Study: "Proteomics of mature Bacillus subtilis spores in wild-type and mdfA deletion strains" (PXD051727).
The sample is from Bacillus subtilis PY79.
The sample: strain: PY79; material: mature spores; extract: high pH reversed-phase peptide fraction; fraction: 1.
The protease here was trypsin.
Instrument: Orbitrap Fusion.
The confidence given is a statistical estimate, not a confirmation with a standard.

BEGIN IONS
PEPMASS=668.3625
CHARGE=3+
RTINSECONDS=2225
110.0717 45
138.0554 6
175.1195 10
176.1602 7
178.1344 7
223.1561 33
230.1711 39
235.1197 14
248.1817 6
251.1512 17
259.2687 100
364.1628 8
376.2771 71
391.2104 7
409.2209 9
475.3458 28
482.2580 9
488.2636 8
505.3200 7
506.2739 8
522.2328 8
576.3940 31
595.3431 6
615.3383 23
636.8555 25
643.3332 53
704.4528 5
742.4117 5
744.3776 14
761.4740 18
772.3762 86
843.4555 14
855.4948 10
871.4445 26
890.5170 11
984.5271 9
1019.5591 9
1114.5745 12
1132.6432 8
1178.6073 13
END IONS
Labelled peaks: 376.2771 is y1 +K[TMT6plex] | 475.3458 is y2 +V | 576.3940 is y3 +T | 704.4528 is y4 +Q | 761.4740 is y5 +G | 890.5170 is y6 +E | 1019.5591 is y7 +E | 1132.6432 is y8 +L | 251.1512 is b2 +HI | 409.2209 is b4 +GT | 506.2739 is b5 +P | 643.3332 is b6 +H | 772.3762 is b7 +E | 871.4445 is b8 +V | 984.5271 is b9 +L | 391.2104 is b4-H2O | 488.2636 is b5-H2O | 223.1561 is a2 | 615.3383 is a6 | 744.3776 is a7 | 843.4555 is a8 | 235.1197 is int PH | 364.1628 is int PHE | 110.0717 is imm H | 230.1711 is intact tag
Best match: HIGTPHEVLEEGQTVK[TMT6plex] (99%)
Modifications: a TMT 6/10/11-plex tag on K16
Elemental formula: C85[13C]4H144N23[15N]O28
Theoretical neutral mass: 2002.0686 Da
Protein match: Small ribosomal subunit protein bS1 homolog (ypfD, P38494)
Position in protein: 309-324
Protein's organism: Bacillus subtilis
Precursor neutral mass: 2002.066 Da
Stretches of unproven order: H1-I2, G3-T4